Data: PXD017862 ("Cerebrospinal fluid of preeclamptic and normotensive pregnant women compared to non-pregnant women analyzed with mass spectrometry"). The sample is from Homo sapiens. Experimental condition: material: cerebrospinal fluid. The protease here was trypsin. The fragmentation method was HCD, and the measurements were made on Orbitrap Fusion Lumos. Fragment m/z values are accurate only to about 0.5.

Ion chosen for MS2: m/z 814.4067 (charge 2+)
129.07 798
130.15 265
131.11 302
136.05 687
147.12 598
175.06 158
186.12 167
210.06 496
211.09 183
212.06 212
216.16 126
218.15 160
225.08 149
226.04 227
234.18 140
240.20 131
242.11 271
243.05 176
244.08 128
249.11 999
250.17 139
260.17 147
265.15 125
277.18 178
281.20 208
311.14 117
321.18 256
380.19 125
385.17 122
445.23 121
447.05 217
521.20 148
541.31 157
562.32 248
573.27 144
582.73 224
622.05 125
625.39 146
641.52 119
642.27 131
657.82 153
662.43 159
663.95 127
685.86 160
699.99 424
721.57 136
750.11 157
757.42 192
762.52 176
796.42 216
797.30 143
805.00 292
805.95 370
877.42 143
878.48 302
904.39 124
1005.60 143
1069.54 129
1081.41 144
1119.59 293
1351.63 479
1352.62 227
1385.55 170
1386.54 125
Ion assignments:
y1 147.12
y2 260.17
y5 562.32
y7 762.52
y8 877.42
y9 1005.60
y10 1119.59
y12 1351.63
b2 277.18
b3 380.19
y1-H2O 129.07
y2-H2O 242.11
a2 249.11
y12 iso1 1352.62
Proposed sequence: YICENQDSISSKLK [confident, 99%]
Mods: none
Chemical formula: C69H114N18O25S
Calculated mass: 1626.7923 Da
Error: +4.0 ppm
Protein match: Albumin (ALB, P02768)
Protein positions: 287-300
Species: Homo sapiens
Precursor neutral mass: 1626.799 Da
Residues the ladder does not order: Y1-I2, S8-I9, S10-K12